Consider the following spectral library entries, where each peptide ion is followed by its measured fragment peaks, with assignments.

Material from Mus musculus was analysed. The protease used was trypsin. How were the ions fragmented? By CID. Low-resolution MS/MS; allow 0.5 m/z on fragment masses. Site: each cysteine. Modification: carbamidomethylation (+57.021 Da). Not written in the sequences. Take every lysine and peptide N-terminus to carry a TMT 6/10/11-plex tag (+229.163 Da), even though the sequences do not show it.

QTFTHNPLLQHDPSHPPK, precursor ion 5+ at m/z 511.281
237.41 80 y2++
285.93 923 y3++
304.21 39
354.57 104
376.32 88 y1
381.18 40
382.13 195
409.12 86
413.97 80
418.95 62
419.74 45
422.95 170 b5++
437.35 51
446.58 999
459.08 93 b2
462.51 260 y10+++
473.38 374 y2
474.41 66 y2 M+1
476.60 85
478.80 265
480.01 692 b6++
485.28 227
487.86 81
489.91 155
490.93 61
494.04 148
495.71 72
496.72 71
499.57 94
501.25 90
502.33 101
502.96 101
504.10 381
505.54 116
528.63 109
532.62 459 y12+++
548.88 105
549.74 46
554.84 990 b12+++
564.71 59
570.59 627 y3 or y13+++
572.47 511 y8++
585.13 362 b8++
606.34 47 b3
616.23 295 y14+++ or b14+++
627.94 127
636.59 49 y9++
641.59 381 b9++
646.70 181
650.05 282 y15+++
652.57 442
656.01 474
661.89 704 b15+++
679.27 38
689.54 53
691.82 45
693.22 111 y10++
704.29 49
705.57 333 b10++
707.34 99 b4 or y4
798.23 40 y12++
831.65 175 b12++
914.65 47
924.37 41
Confidence: 99%